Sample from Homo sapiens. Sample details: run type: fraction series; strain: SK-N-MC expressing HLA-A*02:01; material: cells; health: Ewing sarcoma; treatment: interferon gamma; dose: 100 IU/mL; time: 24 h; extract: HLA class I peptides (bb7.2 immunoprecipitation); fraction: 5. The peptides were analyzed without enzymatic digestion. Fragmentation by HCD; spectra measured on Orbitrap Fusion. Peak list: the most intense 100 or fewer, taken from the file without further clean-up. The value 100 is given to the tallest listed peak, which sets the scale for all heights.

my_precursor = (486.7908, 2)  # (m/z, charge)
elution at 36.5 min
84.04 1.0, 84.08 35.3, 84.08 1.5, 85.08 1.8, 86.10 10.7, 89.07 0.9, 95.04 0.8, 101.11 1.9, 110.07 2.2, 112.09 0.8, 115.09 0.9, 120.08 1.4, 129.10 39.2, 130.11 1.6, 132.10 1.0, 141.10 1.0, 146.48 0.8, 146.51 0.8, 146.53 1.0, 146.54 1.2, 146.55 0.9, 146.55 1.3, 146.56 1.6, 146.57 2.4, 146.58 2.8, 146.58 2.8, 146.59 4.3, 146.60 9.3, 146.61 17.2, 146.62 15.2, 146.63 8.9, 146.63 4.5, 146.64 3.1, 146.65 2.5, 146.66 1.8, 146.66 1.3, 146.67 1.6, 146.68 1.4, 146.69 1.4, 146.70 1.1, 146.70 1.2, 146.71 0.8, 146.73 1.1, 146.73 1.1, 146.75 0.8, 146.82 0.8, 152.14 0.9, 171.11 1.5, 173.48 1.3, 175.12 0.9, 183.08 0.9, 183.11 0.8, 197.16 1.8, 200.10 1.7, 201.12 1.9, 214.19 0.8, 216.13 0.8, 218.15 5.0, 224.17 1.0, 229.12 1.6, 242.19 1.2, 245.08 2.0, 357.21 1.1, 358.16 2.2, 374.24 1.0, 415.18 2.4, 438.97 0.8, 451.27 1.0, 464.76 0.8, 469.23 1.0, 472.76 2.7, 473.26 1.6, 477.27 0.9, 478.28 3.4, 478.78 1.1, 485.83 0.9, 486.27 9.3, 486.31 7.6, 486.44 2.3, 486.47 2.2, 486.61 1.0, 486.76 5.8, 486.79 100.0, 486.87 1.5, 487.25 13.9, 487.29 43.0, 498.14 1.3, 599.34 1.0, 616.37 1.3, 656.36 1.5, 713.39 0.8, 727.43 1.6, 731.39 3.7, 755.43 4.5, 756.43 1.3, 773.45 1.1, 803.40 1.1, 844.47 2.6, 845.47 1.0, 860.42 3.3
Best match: KLDELGVKA
Est. probability: 0.99
Elemental formula: C43H77N11O14; Intensity explained: 50%; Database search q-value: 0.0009; Protein match: Histone-lysine N-methyltransferase, H3 lysine-79 specific (DOT1L, Q8TEK3); Protein positions: 550-558; Organism: Homo sapiens; Precursor neutral mass: 971.567 Da
Fragment annotation: {"486.79": "precursor^2+", "487.29": "precursor^2+ 13C", "84.08": "K-NH3 immonium", "86.10": "L/I immonium", "218.15": "y2", "755.43": "b7", "731.39": "y7", "478.28": "precursor-NH3^2+", "844.47": "y8", "101.11": "a1", "201.12": "y2-NH3", "85.08": "K-NH3 immonium 13C", "727.43": "a7", "656.36": "b6", "616.37": "y6", "756.43": "b7 13C", "242.19": "b2", "478.78": "precursor-NH3^2+ 13C", "357.21": "b3", "224.17": "b2-H2O", "374.24": "y4", "469.23": "b4-NH3", "84.04": "E-H2O immonium", "214.19": "a2"}